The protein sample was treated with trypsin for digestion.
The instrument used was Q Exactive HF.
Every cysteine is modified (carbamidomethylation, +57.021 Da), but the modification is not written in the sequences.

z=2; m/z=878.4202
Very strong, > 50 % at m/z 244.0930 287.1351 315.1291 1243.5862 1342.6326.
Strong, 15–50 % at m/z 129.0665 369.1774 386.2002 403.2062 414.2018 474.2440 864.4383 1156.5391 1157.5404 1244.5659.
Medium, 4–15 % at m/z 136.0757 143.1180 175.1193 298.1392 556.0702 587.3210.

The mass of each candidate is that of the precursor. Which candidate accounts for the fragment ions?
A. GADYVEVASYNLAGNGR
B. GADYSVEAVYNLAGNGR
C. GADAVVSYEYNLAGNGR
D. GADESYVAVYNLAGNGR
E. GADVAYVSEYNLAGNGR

Answer: C
Counting the matched b and y ions gives 7 for A, 7 for B, 12 for C, 7 for D and 9 for E.

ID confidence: 0.99
Fragment annotation:
  175.12 y1
  403.21 y4
  474.24 y5
  587.32 y6
  864.44 y8
  1156.54 y10
  1243.59 y11
  1342.63 y12
  129.07 b2
  244.09 b3
  315.13 b4
  414.20 b5
  287.14 a4
  136.08 Imm-Y
  1157.54 y10 13C